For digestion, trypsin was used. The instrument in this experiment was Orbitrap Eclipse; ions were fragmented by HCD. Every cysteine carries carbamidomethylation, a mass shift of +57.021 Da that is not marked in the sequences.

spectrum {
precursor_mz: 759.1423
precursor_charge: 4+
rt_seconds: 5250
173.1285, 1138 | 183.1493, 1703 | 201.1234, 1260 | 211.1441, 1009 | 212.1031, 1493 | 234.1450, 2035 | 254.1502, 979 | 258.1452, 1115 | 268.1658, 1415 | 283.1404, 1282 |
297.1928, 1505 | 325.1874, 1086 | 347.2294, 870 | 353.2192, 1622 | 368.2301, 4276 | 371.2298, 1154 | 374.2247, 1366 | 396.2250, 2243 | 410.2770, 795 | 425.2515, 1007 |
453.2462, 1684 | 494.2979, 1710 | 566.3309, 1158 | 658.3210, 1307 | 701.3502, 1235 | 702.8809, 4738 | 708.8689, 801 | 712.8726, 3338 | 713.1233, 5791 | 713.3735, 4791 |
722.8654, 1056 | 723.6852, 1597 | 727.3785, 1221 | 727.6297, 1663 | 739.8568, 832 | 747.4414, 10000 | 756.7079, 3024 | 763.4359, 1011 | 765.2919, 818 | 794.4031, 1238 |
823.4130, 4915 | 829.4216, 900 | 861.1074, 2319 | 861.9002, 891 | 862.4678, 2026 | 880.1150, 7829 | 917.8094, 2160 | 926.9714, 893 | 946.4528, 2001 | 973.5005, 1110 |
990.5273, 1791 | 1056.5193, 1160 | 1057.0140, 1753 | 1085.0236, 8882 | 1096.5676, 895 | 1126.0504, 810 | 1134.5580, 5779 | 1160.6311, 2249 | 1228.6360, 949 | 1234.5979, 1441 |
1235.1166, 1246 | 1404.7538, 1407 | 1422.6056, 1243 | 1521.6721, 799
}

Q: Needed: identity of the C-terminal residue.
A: K (lysine).

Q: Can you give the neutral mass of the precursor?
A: By the relation M = (m/z − 1.00728) × 4, M is 3032.540 Da.

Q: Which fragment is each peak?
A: 173.1285: internal-LS-CO, 183.1493: internal-PL-CO, 201.1234: internal-LS, 211.1441: internal-PL, 212.1031: internal-GGP, 234.1450: y2, 254.1502: internal-PGV, 258.1452: internal-GLS, 268.1658: internal-GPL, 283.1404: b4, 325.1874: internal-GGPL, 347.2294: y3, 368.2301: a5, 371.2298: internal-LGLS, 374.2247: y7(2+), 396.2250: b5, 425.2515: a6, 453.2462: b6, 494.2979: y4, 566.3309: b7, 658.3210: internal-PFGIQD, 702.8809: y13(2+), 712.8726: y28(4+), 713.1233: y28(4+)+i, 713.3735: y28(4+)+2i, 723.6852: y21(3+), 747.4414: y7, 756.7079: y22(3+), 794.4031: y23(3+), 823.4130: y24(3+), 861.1074: y25(3+), 862.4678: y8, 880.1150: y26(3+), 917.8094: y27(3+), 926.9714: y17(2+), 973.5005: y9-NH3, 990.5273: y9, 1056.5193: y20(2+), 1057.0140: y20(2+)+i, 1085.0236: y21(2+), 1126.0504: y22-NH3(2+), 1134.5580: y22(2+), 1160.6311: y11, 1404.7538: y13

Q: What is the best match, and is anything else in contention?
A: AGGPLGLSIVGGSDHSSHPFGIQDPGVFISK
Probability correct: 99%